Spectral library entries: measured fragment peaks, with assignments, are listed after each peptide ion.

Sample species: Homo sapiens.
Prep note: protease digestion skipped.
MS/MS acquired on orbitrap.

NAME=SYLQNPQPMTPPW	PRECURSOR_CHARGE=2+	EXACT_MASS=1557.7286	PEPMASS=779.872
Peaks
110.071; 9.78
115.086; 5.11
120.081; 14.90
126.055; 4.63
129.102; 16.96
136.076; 16.53 = imm(Y)
153.102; 1.77
159.092; 3.69 = imm(W)
167.118; 2.34 = int PP-CO
171.113; 4.83 = int TP-CO
183.149; 1.95
188.071; 4.92
191.118; 2.04
195.113; 5.43 = int PP
199.108; 4.29 = int TP
201.106; 2.36 = int PM-CO
205.097; 7.38 = y1+
213.124; 1.84
219.113; 2.08
223.108; 17.75 = a2+
226.083; 2.11
226.119; 19.76 = int PQ
227.103; 1.78
229.101; 4.18 = int PM
233.129; 1.91
242.150; 7.09 = int LQ
243.109; 5.49 = int QN
249.160; 1.45 = int YL-CO
251.103; 14.69 = b2+
277.119; 1.27
277.155; 1.29 = int YL
284.140; 1.10 = y2-H2O+
286.123; 1.18
302.150; 83.06 = y2+
303.098; 1.38
306.109; 1.56
312.138; 7.17 = int PMT-H2O
323.135; 2.77
323.172; 1.31 = int PQP
330.148; 8.09 = int PMT
339.166; 1.67
340.162; 7.73 = int QNP
346.176; 1.59 = b3-H2O+
356.193; 4.44 = int LQN
364.186; 4.87 = b3+
381.213; 1.50
383.175; 1.31
388.187; 1.26
395.240; 2.71
399.203; 100.00 = y3+
405.214; 1.61 = int YLQ
405.261; 1.19
431.157; 1.45
433.208; 1.06
449.189; 2.15
451.193; 1.34
454.213; 3.05 = int PQPM
476.262; 1.07
482.239; 1.62 = y4-H2O+
487.229; 2.52
492.220; 1.98
492.244; 1.84 = b4+
500.251; 4.06 = y4+
504.257; 15.91
520.222; 1.19
537.251; 2.66
555.221; 2.53
555.260; 1.51 = int PQPMT
561.267; 1.43
565.280; 1.45
572.239; 1.21
573.354; 1.14
589.263; 4.73 = b5-NH3+
589.346; 8.31
600.315; 1.06
606.289; 3.67 = b5+
616.356; 3.71
617.341; 10.35
667.326; 1.31
686.315; 1.09 = b6-NH3+
703.342; 2.60 = b6+
728.343; 3.32 = y6+
736.418; 2.29
752.409; 50.39
814.374; 1.81 = b7-NH3+
831.399; 2.81 = b7+
839.411; 1.85
961.478; 1.70
1087.474; 1.27
1649.943; 1.20
$$$$
Estimated confidence: secure, 99%

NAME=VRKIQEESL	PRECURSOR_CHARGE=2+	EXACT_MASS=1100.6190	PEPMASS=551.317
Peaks
110.071; 7.76
120.081; 7.03
129.102; 17.70
130.050; 4.29
132.102; 60.99 = y1+
133.086; 4.75
136.076; 33.79
166.053; 13.51
171.076; 4.65
173.128; 20.53
185.092; 4.95
189.087; 5.76 = int ES-CO
195.076; 5.70
199.072; 6.83 = int ES-H2O
201.123; 12.27 = y2-H2O+
203.081; 24.23
213.087; 8.20
217.082; 7.76 = int ES
219.134; 61.08 = y2+
225.645; 5.18
227.027; 4.50
227.035; 5.29
231.098; 6.81 = int EE-CO
239.151; 38.40 = b2-NH3+
240.098; 5.45 = int QE-H2O
241.082; 28.44 = int EE-H2O
248.156; 6.47
256.177; 28.15 = b2+
257.124; 5.28
257.695; 7.39
258.109; 7.48 = int QE
259.093; 10.31 = int EE
268.178; 4.80
268.190; 18.55
273.204; 6.96
281.125; 4.80
299.135; 9.99
304.698; 5.13 = b5-NH3++
313.211; 5.45 = b5++
328.114; 8.18 = int EES-H2O
334.216; 7.48
341.223; 6.15
346.124; 4.32 = int EES
346.216; 8.69
352.114; 7.84
354.730; 4.50
360.213; 7.30
368.727; 5.19 = b6-H2O++
369.141; 4.06
369.217; 5.87 = b6-NH3++
377.732; 8.86 = b6++
384.271; 21.06 = b3+
398.737; 6.12
412.243; 6.09
419.744; 10.27
421.181; 5.80
459.221; 6.34
462.290; 5.56
462.318; 6.10
462.768; 6.31
463.257; 4.87
469.360; 28.78 = a4+
479.345; 9.51 = b4-H2O+
494.777; 6.46
495.304; 16.65
497.311; 14.14
497.355; 20.94 = b4+
501.807; 6.96
514.383; 10.08
519.310; 5.40
563.367; 7.68
580.393; 48.66
597.420; 17.44 = a5+
608.387; 26.29 = b5-NH3+
624.347; 8.64
625.415; 54.35 = b5+
666.437; 4.08
667.423; 6.12
709.437; 36.77
712.447; 5.96
726.463; 65.87 = a6+
735.380; 5.14
736.446; 7.40 = b6-H2O+
737.432; 5.70 = b6-NH3+
741.453; 6.38
754.458; 50.20 = b6+
795.381; 5.77
837.494; 5.16
855.504; 87.26 = a7+
865.493; 19.96 = b7-H2O+
866.480; 5.37 = b7-NH3+
869.513; 7.42
883.501; 100.00 = b7+
924.526; 8.35
934.509; 8.94
942.540; 10.55 = a8+
952.521; 29.71 = b8-H2O+
970.534; 46.24 = b8+
988.544; 13.70
1101.674; 31.86
$$$$
Estimated confidence: secure, 99%